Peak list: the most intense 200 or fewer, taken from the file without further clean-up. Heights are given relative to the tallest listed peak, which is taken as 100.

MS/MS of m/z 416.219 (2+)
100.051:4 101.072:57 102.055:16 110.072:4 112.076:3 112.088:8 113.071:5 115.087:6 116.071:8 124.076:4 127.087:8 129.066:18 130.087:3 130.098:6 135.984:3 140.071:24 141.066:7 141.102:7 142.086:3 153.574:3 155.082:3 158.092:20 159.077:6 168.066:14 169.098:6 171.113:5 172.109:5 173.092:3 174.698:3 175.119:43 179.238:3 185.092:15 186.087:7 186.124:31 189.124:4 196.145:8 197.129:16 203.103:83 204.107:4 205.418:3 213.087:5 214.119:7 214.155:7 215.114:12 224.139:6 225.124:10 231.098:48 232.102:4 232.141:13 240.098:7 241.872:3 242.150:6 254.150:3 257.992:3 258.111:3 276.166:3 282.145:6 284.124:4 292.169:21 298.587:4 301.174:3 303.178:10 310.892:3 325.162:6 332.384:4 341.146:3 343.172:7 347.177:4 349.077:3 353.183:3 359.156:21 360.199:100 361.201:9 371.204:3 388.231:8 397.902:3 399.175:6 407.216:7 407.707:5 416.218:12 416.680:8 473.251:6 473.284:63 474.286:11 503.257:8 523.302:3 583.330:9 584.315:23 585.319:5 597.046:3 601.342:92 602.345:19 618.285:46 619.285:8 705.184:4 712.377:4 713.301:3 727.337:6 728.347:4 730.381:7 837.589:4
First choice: TEQLGAGR [0.99]
Molecular formula: C33H58N12O13
Calculated monoisotopic mass: 830.4246 Da
Share of listed intensity explained: 63%
Bonds covered: 7 of 7
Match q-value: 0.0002
Species: Brugia malayi
Neutral mass: 830.423 Da
Order not shown by the fragments: none
Peak assignments:
360.199 y4
601.342 y6
203.103 a2
473.284 y5
101.072 immonium Q
231.098 b2
175.119 y1
584.315 y6-NH3
359.156 b3
158.092 y1-NH3
602.345 y6 isotope
129.066 internal GA
102.055 immonium E
232.141 y2
416.218 precursor++
215.114 y2-NH3
474.286 y5 isotope
303.178 y3
361.201 y4 isotope
112.088 immonium R-NH3
343.172 y4-NH3
214.155 internal QL-CO
186.087 internal GAG
407.216 precursor-H2O++
240.098 internal EQ-H2O
730.381 y7
242.150 internal QL
407.707 precursor-NH3++
213.087 b2-H2O
171.113 internal LG
585.319 y6-NH3 isotope
712.377 y7-H2O
232.102 b2 isotope
204.107 a2 isotope
341.146 b3-H2O
301.174 y6++
258.111 internal EQ

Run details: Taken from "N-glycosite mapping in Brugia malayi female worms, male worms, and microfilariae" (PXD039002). The material is from Brugia malayi. Conditions of this sample: material: whole worms; time: adult male; treatment: PNGase F deglycosylation in 18O water; extract: total tryptic peptides (no enrichment). Cleaved with trypsin. Instrument = Q Exactive.